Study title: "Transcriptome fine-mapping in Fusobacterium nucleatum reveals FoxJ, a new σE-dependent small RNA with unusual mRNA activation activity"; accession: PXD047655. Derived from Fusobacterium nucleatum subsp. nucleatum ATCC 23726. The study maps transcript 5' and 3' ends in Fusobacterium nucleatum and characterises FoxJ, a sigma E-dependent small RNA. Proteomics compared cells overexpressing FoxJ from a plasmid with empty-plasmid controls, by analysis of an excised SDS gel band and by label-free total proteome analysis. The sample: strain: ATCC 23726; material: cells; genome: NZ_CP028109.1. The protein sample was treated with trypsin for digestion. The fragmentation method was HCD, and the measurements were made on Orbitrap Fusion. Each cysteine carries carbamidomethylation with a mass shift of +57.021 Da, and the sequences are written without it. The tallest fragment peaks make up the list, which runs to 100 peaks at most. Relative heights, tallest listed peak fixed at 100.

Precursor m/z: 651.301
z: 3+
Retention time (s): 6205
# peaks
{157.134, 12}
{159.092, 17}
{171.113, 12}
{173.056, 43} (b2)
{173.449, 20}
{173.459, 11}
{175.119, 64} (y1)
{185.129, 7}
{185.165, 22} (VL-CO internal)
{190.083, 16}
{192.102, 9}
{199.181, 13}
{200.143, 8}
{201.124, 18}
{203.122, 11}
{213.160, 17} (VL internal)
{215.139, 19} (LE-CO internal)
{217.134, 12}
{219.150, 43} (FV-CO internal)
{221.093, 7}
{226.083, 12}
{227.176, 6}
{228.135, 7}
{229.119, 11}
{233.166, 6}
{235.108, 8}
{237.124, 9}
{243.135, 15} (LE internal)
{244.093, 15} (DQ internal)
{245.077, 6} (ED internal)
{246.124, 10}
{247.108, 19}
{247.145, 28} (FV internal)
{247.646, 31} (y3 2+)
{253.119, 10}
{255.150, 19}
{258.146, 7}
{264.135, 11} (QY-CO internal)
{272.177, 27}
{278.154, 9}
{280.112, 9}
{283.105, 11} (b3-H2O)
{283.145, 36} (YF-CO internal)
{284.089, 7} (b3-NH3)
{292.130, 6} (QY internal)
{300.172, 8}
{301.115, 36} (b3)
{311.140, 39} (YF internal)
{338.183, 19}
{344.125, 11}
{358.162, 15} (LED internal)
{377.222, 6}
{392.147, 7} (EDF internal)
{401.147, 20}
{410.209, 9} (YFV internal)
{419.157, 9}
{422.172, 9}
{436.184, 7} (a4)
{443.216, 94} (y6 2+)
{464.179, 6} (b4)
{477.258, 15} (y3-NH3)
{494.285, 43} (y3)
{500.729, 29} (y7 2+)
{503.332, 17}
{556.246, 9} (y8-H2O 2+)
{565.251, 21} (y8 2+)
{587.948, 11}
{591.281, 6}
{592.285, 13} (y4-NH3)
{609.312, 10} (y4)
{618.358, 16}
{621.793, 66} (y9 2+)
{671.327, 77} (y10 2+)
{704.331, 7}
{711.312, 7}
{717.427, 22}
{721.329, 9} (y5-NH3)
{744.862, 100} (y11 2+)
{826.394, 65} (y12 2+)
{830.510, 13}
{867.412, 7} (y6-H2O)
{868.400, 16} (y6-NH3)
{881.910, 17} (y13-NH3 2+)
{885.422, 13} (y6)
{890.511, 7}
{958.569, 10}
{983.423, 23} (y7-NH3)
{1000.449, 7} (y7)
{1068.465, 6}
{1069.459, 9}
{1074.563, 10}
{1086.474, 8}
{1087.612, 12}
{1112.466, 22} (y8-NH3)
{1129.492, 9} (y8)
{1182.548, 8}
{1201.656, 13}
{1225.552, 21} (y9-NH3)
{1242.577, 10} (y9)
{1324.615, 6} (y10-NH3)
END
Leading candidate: GDQYFVLEDFEDYRR
ID confidence: very strong
Competing matches: none close
Theoretical neutral mass: 1950.8748 Da; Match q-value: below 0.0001; Organism: Fusobacterium nucleatum; Stretches of unproven order: G1-D2, F10-E11, Y13-R14